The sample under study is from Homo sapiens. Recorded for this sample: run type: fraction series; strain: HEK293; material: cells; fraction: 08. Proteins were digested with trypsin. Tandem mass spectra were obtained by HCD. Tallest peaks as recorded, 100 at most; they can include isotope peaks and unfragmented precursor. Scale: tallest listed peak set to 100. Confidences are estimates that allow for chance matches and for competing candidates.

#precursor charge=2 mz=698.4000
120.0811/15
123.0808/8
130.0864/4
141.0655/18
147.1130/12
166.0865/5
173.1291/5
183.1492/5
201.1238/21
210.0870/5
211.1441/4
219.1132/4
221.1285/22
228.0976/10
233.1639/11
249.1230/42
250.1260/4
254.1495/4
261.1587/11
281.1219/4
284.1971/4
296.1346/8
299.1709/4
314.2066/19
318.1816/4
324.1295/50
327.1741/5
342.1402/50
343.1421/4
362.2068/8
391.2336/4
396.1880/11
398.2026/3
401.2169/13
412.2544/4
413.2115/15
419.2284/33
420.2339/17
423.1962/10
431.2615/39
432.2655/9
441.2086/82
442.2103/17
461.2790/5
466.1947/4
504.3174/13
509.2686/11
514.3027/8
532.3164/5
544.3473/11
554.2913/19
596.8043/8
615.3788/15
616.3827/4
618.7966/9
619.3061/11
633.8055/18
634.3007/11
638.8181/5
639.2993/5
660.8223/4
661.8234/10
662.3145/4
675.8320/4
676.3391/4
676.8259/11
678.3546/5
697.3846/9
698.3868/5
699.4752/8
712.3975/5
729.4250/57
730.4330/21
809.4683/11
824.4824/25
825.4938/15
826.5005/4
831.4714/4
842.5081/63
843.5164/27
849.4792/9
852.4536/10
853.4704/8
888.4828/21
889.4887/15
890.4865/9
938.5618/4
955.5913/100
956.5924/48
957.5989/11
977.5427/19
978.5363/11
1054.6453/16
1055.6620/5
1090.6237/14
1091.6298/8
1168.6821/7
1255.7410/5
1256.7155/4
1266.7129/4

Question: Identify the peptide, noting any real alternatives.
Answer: [Carbamyl]-PSNVLINALGQVK
Estimated confidence: 99%
Not ruled out: -

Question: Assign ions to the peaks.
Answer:
130.0864	y1-NH3
141.0655	b1
147.1130	y1
210.0870	b2-H2O
228.0976	b2
299.1709	INA internal
324.1295	b3-H2O
342.1402	b3
343.1421	b3 iso1
412.2544	LINA internal
413.2115	a4
423.1962	b4-H2O
431.2615	y4
432.2655	y4 iso1
441.2086	b4
442.2103	b4 iso1
544.3473	y5
554.2913	b5
615.3788	y6
616.3827	y6 iso1
712.3975	y7-NH3
729.4250	y7
730.4330	y7 iso1
842.5081	y8
843.5164	y8 iso1
852.4536	b8
938.5618	y9-NH3
955.5913	y9
956.5924	y9 iso1
957.5989	y9 iso2
1054.6453	y10
1255.7410	y12